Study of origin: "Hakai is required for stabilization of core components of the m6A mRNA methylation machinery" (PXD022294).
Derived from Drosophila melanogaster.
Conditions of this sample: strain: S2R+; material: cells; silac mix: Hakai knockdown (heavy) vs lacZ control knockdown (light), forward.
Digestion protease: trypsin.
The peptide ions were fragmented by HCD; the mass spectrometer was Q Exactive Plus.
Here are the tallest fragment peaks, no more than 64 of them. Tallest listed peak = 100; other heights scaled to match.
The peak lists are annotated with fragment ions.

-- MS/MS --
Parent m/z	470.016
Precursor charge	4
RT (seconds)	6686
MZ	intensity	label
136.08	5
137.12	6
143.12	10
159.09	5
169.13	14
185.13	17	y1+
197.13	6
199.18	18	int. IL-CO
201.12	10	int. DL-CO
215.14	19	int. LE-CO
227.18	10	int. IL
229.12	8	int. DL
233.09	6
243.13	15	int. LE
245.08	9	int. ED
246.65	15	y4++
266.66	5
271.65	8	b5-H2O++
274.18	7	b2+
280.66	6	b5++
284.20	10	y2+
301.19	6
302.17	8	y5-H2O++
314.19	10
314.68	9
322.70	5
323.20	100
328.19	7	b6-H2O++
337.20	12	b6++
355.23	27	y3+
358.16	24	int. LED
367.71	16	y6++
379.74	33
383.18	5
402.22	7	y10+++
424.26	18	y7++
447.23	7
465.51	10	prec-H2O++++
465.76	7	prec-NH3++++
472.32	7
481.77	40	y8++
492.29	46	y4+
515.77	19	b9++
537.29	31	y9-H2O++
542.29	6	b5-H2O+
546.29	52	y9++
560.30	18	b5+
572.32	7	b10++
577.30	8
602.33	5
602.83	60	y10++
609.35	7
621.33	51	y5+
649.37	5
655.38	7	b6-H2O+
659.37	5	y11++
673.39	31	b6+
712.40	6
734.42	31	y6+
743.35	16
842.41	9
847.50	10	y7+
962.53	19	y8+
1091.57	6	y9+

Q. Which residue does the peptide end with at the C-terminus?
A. Arginine [R].

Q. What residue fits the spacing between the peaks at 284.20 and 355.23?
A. Peak-to-peak difference 71.03; matches alanine (A), residue mass 71.04.

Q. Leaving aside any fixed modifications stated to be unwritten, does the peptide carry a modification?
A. Yes. To report: a heavy SILAC label on K2 and a heavy SILAC label on R16.

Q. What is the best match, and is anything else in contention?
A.
* HK(+8.01)QTGILEDLLEHAVR(+10.01) [0.99]

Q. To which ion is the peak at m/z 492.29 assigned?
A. That peak, m/z 492.29, is y4+: the last 4 residues (HAVR), charge 1+.

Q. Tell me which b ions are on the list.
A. b2, b5, b6, b9 and b10.

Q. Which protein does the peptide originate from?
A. Nicotinate phosphoribosyltransferase (Naprt, Q9VQX4), residues 244 to 259.

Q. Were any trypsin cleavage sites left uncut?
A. No missed cleavages.